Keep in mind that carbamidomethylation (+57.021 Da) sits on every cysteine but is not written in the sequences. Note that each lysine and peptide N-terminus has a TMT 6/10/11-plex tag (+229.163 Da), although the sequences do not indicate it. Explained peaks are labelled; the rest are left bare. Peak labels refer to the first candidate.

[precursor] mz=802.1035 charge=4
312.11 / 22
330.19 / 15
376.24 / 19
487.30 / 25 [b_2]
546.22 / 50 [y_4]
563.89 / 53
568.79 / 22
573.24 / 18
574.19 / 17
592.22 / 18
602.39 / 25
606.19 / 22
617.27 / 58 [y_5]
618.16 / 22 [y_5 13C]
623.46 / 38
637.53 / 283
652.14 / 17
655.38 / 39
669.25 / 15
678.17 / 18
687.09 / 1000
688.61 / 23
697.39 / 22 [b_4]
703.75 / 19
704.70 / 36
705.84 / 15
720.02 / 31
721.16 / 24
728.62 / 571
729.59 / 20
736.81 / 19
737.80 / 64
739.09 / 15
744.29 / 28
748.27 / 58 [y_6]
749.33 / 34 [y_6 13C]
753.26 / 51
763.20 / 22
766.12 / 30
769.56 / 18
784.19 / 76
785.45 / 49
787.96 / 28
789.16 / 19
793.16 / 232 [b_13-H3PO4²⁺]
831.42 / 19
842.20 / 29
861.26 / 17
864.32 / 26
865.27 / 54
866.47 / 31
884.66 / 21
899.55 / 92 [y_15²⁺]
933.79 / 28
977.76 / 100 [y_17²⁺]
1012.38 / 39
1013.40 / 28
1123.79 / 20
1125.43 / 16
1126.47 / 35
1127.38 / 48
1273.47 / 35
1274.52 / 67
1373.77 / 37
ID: QEPLGS[Phospho]DSEGVNCLAYDEAIMAQQDR (possible, 45%) / QEPLGSDS[Phospho]EGVNCLAYDEAIMAQQDR (possible, 40%)
The peaks do not settle the modification site.
Source protein: Ubiquitin thioesterase OTUB1 (OTUB1, Q96FW1)
Residues: 11-36
Taxon: Homo sapiens

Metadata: The sample was prepared from Homo sapiens. Digestion was done with trypsin. Setup: Orbitrap Fusion Lumos, CID. Fragment m/z values are accurate only to about 0.5.